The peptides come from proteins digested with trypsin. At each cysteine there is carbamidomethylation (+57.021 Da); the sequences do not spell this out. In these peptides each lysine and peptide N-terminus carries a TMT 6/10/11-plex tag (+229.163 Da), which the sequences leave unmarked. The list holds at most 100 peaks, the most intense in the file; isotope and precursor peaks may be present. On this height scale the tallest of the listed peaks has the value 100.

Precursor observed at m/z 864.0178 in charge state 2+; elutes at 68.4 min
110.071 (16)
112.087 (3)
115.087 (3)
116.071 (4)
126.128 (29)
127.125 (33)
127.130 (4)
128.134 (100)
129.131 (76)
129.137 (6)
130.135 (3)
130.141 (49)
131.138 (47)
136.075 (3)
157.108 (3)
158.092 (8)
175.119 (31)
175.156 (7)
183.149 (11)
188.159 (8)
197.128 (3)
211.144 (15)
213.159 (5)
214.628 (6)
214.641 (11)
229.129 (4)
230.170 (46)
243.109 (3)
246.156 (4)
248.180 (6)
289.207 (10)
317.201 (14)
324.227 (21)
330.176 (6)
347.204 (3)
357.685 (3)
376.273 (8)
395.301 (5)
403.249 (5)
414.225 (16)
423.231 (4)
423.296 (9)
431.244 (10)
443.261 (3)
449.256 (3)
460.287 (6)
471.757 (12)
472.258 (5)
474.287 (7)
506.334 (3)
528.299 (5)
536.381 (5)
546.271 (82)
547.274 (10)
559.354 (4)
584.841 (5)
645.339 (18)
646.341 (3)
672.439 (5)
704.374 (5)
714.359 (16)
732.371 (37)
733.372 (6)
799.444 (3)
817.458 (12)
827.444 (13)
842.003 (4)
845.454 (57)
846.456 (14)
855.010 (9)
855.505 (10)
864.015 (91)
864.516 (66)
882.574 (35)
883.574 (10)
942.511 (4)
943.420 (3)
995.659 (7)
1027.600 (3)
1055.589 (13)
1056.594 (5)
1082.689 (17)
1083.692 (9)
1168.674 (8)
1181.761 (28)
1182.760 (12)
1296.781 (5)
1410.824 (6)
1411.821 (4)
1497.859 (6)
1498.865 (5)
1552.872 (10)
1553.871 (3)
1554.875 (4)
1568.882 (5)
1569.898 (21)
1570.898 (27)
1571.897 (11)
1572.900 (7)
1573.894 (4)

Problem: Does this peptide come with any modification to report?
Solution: No, nothing to report.

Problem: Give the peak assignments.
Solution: [(175.119, "y1 +R"), (246.156, "y2 +A"), (347.204, "y3 +T"), (460.287, "y4 +L"), (559.354, "y5 +V"), (672.439, "y6 +L"), (882.574, "y8 +PI"), (995.659, "y9 +L"), (1082.689, "y10 +S"), (1181.761, "y11 +V"), (1296.781, "y12 +D"), (1410.824, "y13 +N"), (317.201, "b1 +S"), (431.244, "b2 +N"), (546.271, "b3 +D"), (645.339, "b4 +V"), (732.371, "b5 +S"), (845.454, "b6 +L"), (942.511, "b7 +P"), (1055.589, "b8 +I"), (1168.674, "b9 +L"), (157.108, "y1-H2O"), (158.092, "y1-NH3"), (229.129, "y2-NH3"), (330.176, "y3-NH3"), (443.261, "y4-NH3"), (714.359, "b5-H2O"), (827.444, "b6-H2O"), (289.207, "a1"), (403.249, "a2"), (704.374, "a5"), (817.458, "a6"), (1027.600, "a8"), (855.010, "parent-H2O(2+)"), (864.015, "parent(2+)"), (183.149, "internal LP-CO"), (211.144, "internal LP"), (213.159, "internal LV"), (324.227, "internal LPI"), (423.296, "internal PILV"), (536.381, "internal PILVL"), (112.087, "imm. R-NH3"), (230.170, "cleaved tag"), (126.128, "reporter"), (127.125, "reporter"), (127.130, "reporter"), (128.134, "reporter"), (129.131, "reporter"), (129.137, "reporter"), (130.135, "reporter"), (130.141, "reporter"), (131.138, "reporter"), (547.274, "b3+i"), (646.341, "b4+i"), (733.372, "b5+i"), (846.456, "b6+i"), (855.505, "parent-H2O(2+)+i"), (864.516, "parent(2+)+i"), (883.574, "y8+i"), (1056.594, "b8+i"), (1083.692, "y10+i"), (1182.760, "y11+i"), (1411.821, "y13+i")]

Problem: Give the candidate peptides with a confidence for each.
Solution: {"SNDVSLPILVLTAR": "99%"}

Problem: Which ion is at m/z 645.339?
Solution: m/z 645.339 is labelled b4, which refers to the first 4 residues (SNDV), charge 1+.